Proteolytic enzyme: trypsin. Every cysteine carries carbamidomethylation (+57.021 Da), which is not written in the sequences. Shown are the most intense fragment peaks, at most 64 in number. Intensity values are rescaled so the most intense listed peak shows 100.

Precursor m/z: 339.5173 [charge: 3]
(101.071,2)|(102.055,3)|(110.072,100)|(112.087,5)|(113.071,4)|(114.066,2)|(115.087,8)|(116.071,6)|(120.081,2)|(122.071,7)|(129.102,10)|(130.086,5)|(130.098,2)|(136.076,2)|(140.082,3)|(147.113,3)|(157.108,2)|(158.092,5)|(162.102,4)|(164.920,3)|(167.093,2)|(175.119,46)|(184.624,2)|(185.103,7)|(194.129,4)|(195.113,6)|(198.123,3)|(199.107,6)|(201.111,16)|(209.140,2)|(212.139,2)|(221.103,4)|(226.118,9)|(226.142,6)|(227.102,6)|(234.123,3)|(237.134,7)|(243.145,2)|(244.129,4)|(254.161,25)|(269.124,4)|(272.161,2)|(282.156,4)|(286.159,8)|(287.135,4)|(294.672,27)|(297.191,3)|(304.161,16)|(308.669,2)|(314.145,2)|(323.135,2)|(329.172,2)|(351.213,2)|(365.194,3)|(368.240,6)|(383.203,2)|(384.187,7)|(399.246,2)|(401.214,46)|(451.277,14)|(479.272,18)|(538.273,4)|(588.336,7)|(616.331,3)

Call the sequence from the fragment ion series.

The precursor at m/z 339.5173, charge 3+, has a neutral mass of 1015.530 Da.

y ladder, starting at 19.018 for water plus a proton, read from the C-terminus:
y1 175.119: +156.101 = R
y2 304.161: +129.042 = E
y3 401.214: +97.053 = P
y4 538.273: +137.059 = H
Delta mass, final y ion to intact peptide (MH+): 478.26 = an unassigned stretch

b ions: N-terminus first, starting mass one proton (1.007):
b2 254.161: +253.154 = a gap, perhaps P + R
b3 351.213: +97.052 = P
b4 479.272: +128.059 = Q
b5 616.331: +137.059 = H
MH+ - H2O - last b ion: 382.20 = an unassigned stretch

These singly charged ions give only part of the sequence: <253.154>PQHPER.

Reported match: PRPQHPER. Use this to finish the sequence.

253.154 = PR (calculated 253.154)
Total: 1015.531 Da calculated, 1015.530 Da from the precursor.

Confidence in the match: 0.99
Peaks accounted for: [(101.07, "imm. Q"), (102.06, "imm. E"), (110.07, "imm. H"), (112.09, "imm. R-NH3"), (157.11, "y1-H2O"), (158.09, "y1-NH3"), (175.12, "y1"), (198.12, "internal-PQ-CO"), (199.11, "internal-PE-CO"), (201.11, "y3++"), (226.12, "internal-PQ"), (227.10, "internal-PE"), (237.13, "b2-NH3"), (254.16, "b2"), (287.14, "y2-NH3"), (304.16, "y2"), (308.67, "b5++"), (351.21, "b3"), (383.20, "y3-H2O"), (384.19, "y3-NH3"), (401.21, "y3"), (451.28, "a4"), (479.27, "b4"), (538.27, "y4"), (588.34, "a5"), (616.33, "b5")]